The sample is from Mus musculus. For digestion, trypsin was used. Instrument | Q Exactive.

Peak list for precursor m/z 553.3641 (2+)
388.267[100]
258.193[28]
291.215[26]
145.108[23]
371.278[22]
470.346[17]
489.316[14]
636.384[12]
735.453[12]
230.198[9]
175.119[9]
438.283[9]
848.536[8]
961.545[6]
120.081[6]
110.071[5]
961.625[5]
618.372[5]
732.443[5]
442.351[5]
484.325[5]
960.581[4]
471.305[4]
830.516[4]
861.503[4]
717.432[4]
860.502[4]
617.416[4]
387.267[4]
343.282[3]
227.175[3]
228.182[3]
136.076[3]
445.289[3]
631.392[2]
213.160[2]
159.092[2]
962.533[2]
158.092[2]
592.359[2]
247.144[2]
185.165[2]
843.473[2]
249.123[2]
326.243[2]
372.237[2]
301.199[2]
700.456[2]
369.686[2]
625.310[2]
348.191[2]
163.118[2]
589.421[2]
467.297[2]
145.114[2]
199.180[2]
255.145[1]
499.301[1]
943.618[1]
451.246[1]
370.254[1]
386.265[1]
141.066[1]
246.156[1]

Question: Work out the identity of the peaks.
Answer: y1 (291.22), y2 (388.27), y3 (489.32), y4 (636.38), y5 (735.45), y6 (848.54), b1 (258.19), b2 (371.28), b3 (470.35), b4 (617.42), y3-H2O (471.31), y4-H2O (618.37), b5-H2O (700.46), a1 (230.20), a2 (343.28), a3 (442.35), a4 (589.42), int. IV-CO (185.17), int. IV (213.16), int. VF (247.14), int. FT (249.12), int. VFT (348.19), imm. F (120.08), whole tag (145.11)

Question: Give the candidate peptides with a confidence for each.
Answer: (itraq4)-LIVFTPK(itraq4), firm, 99%